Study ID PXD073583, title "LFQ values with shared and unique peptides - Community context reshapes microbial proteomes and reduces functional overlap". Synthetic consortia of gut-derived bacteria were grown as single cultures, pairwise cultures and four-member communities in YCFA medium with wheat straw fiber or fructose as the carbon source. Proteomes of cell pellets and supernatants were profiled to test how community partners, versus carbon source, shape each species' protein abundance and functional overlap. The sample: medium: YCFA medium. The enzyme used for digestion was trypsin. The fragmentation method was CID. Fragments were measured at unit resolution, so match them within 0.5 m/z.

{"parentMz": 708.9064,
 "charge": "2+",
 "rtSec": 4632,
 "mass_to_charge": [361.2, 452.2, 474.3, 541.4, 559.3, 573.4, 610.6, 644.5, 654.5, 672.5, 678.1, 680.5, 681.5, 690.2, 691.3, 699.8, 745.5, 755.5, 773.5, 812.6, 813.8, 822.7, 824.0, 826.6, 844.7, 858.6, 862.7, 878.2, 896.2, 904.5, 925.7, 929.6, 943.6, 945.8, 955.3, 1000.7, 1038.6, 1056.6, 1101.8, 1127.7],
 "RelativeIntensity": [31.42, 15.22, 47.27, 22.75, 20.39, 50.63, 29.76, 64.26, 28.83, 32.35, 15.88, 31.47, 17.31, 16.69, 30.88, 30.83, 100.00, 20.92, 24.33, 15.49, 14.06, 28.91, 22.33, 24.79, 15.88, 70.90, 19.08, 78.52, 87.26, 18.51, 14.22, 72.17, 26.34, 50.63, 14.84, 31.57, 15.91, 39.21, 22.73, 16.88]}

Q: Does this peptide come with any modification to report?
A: The answer is no.

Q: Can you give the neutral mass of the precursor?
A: The expression (m/z − 1.00728) × 2 evaluates to 1415.798 Da.

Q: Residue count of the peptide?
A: 14 amino acid residues.

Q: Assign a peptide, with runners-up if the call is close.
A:
1. TTLTAAITAVLADR (confidence 99%)

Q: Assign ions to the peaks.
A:
| m/z | ion |
|---|---|
| 745.5 | y_7 |
| 929.6 | y_9 |
| 858.6 | y_8 |
| 644.5 | y_6 |
| 573.4 | y_5 |
| 474.3 | y_4 |
| 1056.6 | b_11 |
| 672.5 | b_7 |
| 1000.7 | y_10 |
| 361.2 | y_3 |
| 699.8 | p-H2O++ |
| 654.5 | b_7-H2O |
| 943.6 | b_10 |
| 826.6 | b_9-H2O |
| 773.5 | b_8 |
| 541.4 | b_6-H2O |
| 1101.8 | y_11 |
| 755.5 | b_8-H2O |
| 559.3 | b_6 |
| 1127.7 | b_12 |
| 1038.6 | b_11-H2O |
| 844.7 | b_9 |

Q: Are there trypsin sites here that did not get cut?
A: The peptide contains none.